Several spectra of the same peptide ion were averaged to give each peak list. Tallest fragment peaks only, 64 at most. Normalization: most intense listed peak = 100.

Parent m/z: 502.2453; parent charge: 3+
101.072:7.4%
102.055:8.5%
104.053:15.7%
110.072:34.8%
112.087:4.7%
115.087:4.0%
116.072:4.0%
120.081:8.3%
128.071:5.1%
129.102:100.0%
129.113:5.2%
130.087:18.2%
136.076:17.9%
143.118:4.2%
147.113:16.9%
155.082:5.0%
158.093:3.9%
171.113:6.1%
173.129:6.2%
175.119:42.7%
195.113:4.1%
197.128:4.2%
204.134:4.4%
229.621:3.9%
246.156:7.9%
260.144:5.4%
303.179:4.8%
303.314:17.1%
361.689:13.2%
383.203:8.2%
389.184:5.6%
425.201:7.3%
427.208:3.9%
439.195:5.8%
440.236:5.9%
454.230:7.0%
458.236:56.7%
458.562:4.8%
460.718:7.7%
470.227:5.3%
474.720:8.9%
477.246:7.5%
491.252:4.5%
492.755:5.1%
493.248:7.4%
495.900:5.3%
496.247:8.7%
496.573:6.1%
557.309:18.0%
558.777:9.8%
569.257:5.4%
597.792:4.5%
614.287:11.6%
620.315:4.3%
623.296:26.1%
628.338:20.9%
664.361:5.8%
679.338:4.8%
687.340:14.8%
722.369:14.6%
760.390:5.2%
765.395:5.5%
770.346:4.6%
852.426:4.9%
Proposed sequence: MKEYTSHAVPADR (prob. 99%)
Elemental formula: C64H101N19O21S; Calculated monoisotopic mass: 1503.7140 Da; Matched intensity: 54%; Bond coverage: 10 of 12; Residues whose order the peaks leave open: P10-D12
Peak labels: 175.119 y1 +R; 458.236 y4 +PAD; 229.621 y4^2; 557.309 y5 +V; 628.338 y6 +A; 765.395 y7 +H; 383.203 y7^2; 852.426 y8 +S; 477.246 y9^2 +T; 558.777 y10^2 +Y; 623.296 y11^2 +E; 687.340 y12^2 +K; 458.562 y12^3; 260.144 b2 +MK; 389.184 b3 +E; 439.195 b7^2; 474.720 b8^2 +A; 158.093 y1-17; 440.236 y4-18; 614.287 y11-18^2; 496.247 parent-18^3; 496.573 parent-17^3; 143.118 internal AV-28; 171.113 internal AV; 197.128 internal VP; 102.055 immonium E; 104.053 immonium M; 110.072 immonium H; 112.087 immonium R-17; 129.113 immonium R; 136.076 immonium Y

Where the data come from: Sample species: Escherichia coli. Precursor fragmentation: HCD.